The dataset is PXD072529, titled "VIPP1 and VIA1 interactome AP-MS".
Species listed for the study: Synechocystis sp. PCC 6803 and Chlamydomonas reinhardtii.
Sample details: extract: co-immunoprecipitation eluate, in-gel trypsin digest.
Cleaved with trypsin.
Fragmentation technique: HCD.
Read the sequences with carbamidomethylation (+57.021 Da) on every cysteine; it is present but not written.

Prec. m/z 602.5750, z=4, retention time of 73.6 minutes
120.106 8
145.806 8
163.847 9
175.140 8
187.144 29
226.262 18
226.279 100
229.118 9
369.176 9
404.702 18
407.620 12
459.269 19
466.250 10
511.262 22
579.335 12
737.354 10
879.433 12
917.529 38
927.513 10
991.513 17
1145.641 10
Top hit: RDPAAPEAAANVVEVPLQLPHGR - strong, 90%
Elemental formula: C105H171N33O32; Monoisotopic mass: 2406.2768 Da; Cleavages seen: 8 of 22; Source protein: VWFA domain-containing protein (CHLRE_13g589450v5, A0A2K3D0Z6); Residues: 649-671; Species: Chlamydomonas reinhardtii; Observed mass: 2406.271 Da; Residues the ladder does not order: R1-A5, P6-E7, A10-V13, E14-V15, P16-Q18, P20-R23
Explained peaks:
ion	m/z
internal VE	229.118
b7++	369.176
b8++	404.702
y8++	459.269
y4	466.250
b5	511.262
y5	579.335
b7	737.354
b9	879.433
y8	917.529
y10	1145.641